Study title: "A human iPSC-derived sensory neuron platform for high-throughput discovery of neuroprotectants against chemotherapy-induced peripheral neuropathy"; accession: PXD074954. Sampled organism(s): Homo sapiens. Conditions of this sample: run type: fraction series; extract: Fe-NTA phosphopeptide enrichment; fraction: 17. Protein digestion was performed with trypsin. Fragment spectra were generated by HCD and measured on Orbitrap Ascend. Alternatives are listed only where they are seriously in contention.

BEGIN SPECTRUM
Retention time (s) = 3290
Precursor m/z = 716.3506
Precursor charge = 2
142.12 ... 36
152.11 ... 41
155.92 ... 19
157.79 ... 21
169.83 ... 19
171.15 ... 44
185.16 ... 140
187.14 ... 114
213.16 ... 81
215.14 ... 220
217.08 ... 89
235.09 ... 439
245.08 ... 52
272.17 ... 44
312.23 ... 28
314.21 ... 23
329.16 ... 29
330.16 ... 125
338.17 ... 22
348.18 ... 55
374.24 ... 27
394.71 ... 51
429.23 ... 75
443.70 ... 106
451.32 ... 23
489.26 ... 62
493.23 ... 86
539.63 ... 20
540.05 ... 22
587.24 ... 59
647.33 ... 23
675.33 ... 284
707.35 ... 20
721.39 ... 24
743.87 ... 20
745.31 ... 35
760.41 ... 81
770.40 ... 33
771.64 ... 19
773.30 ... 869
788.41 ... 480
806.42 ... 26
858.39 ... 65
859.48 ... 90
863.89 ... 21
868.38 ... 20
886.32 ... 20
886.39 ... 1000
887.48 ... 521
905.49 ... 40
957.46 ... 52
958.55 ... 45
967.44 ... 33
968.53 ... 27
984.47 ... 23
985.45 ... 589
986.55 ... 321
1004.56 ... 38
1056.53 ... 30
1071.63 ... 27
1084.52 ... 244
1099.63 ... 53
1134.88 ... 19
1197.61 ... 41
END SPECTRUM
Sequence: (+304.21)-S(+79.97)DGELVVLTD
Reliability: 99%
Calculated mass: 1430.6866 Da; Backbone bonds with an ion: 6 of 9; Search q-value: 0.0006; From protein: Transcription factor SOX-13 (SOX13, Q9UN79); Residues: 613-622; Measured neutral mass: 1430.687 Da; Stretches of unproven order: S1-D2, G3-E4, T9-D10
Interpreted peaks:
235.09 y2
348.18 y3
587.24 b2
773.30 b4
886.39 b5
985.45 b6
1084.52 b7
1197.61 b8
217.08 y2-18
330.16 y3-18
429.23 y4-18
489.26 b2-98
675.33 b4-98
788.41 b5-98
868.38 b5-18
887.48 b6-98
967.44 b6-18
986.55 b7-98
1099.63 b8-98
745.31 a4
858.39 a5
957.46 a6
1056.53 a7
707.35 precursor-18^2
185.16 internal-LV-28
187.14 internal-LT-28
213.16 internal-LV
215.14 internal-LT
312.23 internal-LVV
314.21 internal-VLT